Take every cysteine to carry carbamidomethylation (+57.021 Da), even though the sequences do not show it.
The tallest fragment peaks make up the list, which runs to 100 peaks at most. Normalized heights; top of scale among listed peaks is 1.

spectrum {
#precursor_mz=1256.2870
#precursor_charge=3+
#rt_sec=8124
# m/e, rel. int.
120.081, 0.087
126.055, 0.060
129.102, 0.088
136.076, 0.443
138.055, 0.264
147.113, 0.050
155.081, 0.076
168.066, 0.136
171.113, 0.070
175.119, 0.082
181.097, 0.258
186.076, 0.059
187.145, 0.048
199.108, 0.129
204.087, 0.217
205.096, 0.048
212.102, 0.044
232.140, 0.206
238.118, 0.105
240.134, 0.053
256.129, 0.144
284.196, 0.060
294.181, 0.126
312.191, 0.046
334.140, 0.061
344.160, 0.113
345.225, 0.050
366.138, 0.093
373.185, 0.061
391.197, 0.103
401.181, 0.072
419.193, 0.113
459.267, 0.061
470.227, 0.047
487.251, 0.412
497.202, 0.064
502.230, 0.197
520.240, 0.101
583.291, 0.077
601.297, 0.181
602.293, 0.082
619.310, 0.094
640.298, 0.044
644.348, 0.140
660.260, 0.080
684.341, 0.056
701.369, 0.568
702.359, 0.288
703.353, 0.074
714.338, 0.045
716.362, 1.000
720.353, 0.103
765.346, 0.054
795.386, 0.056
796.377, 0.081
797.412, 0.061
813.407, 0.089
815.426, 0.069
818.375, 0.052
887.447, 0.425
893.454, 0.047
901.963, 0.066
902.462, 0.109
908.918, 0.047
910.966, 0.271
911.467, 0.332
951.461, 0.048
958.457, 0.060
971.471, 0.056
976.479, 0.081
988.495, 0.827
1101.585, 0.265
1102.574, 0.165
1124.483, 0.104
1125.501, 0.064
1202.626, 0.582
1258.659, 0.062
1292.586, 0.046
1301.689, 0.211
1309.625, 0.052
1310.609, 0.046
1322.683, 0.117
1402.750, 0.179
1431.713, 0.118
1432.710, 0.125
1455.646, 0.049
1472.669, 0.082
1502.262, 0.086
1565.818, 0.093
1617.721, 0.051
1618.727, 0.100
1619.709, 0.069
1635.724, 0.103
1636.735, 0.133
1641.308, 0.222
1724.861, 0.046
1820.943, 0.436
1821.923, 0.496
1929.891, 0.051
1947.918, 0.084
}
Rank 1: QKDLGDGVYGFEYYPTIPGTYTVTITWGGQNIGR
Confidence: firm, 99%
Alternatives: none
Molecular formula: C173H252N42O53
Calculated monoisotopic mass: 3765.8315 Da
Precursor error: +2.0 ppm
Matched intensity: 58%
Residues the ladder does not order: Q1-G7, G10-E12, P15-I17, P18-T20, G29-Q30
Labelled peaks: [(988.495, "y9"), (1202.626, "y11"), (701.369, "y7"), (136.076, "Imm-Y"), (1820.943, "y17"), (887.447, "y8"), (911.467, "y17++ isotope"), (910.966, "y17++"), (1101.585, "y10"), (181.097, "internal PT-H2O"), (1301.689, "y12"), (232.140, "y2"), (1402.750, "y13"), (256.129, "internal PGT"), (644.348, "y6"), (1636.735, "b14 isotope"), (199.108, "internal PT"), (294.181, "internal PTI-H2O"), (1431.713, "b26-H2O++"), (419.193, "internal PGTY"), (902.462, "y17-NH3++"), (238.118, "internal PGT-H2O"), (1635.724, "b14"), (520.240, "internal PGTYT"), (1618.727, "b14-NH3"), (619.310, "internal PGTYTV"), (1565.818, "y14"), (813.407, "b8"), (120.081, "Imm-F"), (1472.669, "b13"), (175.119, "y1"), (976.479, "b9"), (796.377, "b8-NH3"), (155.081, "internal PG"), (171.113, "internal LG"), (901.963, "y17-H2O++"), (497.202, "internal YGFE"), (334.140, "internal GFE"), (459.267, "y4"), (958.457, "b9-H2O"), (684.341, "y7-NH3"), (971.471, "y9-NH3"), (795.386, "b8-H2O"), (240.134, "b2-NH3"), (818.375, "b14++"), (1309.625, "b12"), (1929.891, "b17-NH3"), (1617.721, "b14-H2O"), (345.225, "y3"), (1455.646, "b13-NH3"), (205.096, "internal GF"), (908.918, "b16-NH3++"), (312.191, "internal PTI"), (1292.586, "b12-NH3"), (714.338, "b7"), (640.298, "b6-NH3")]

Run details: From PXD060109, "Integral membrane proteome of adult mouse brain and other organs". Sample: Mus musculus. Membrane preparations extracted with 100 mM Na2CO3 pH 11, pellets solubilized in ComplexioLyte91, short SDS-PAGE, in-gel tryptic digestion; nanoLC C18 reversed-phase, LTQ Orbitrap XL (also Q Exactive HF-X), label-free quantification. Sample details: genotype: wild type; material: bladder; extract: integral membrane fraction (carbonate-extracted); time: adult. Protease for the digest: trypsin.